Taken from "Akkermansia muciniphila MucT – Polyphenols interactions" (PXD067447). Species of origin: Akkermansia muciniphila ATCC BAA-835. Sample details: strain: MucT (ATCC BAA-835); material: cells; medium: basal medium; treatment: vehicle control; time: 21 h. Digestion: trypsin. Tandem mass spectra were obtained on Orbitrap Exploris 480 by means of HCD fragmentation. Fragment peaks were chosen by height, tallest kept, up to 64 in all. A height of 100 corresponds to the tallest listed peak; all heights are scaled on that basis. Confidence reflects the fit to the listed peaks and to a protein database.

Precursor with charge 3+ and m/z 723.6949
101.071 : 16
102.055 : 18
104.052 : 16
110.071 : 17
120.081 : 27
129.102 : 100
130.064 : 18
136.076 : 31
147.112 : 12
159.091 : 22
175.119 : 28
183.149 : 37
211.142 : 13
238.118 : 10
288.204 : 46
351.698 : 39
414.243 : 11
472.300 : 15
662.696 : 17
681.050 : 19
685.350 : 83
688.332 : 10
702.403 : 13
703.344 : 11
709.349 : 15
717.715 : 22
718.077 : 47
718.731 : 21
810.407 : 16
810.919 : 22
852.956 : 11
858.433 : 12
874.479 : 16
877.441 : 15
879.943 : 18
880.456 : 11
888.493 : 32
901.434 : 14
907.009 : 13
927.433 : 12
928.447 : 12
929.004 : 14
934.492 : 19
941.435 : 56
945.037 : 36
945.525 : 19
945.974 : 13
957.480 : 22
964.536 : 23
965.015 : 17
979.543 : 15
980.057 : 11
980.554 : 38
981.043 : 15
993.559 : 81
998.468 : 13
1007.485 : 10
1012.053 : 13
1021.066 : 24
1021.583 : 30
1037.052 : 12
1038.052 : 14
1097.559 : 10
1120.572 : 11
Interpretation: DFMRTLIGWMTDREELR
Confidence: 90%
Mods: none
Calculated monoisotopic mass: 2168.0507 Da
Precursor error: +5.6 ppm
Intensity explained: 30%
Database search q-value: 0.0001
From protein: DUF7088 domain-containing protein (Amuc_0005, B2UL63)
Measured neutral mass: 2168.063 Da
Stretches of unproven order: D1-R4, T5-L6, I7-G8, M10-D12, R13-E15
Fragment matches:
mz,ion
175.119,y1
288.204,y2
702.403,y5
351.698,y5²⁺
703.344,y11²⁺
810.407,y13²⁺
934.492,b8
1120.572,b9
941.435,b15²⁺
685.350,y5-NH3
901.434,y7-NH3
879.943,y14-NH3²⁺
102.055,immonium E
104.052,immonium M
120.081,immonium F
159.091,immonium W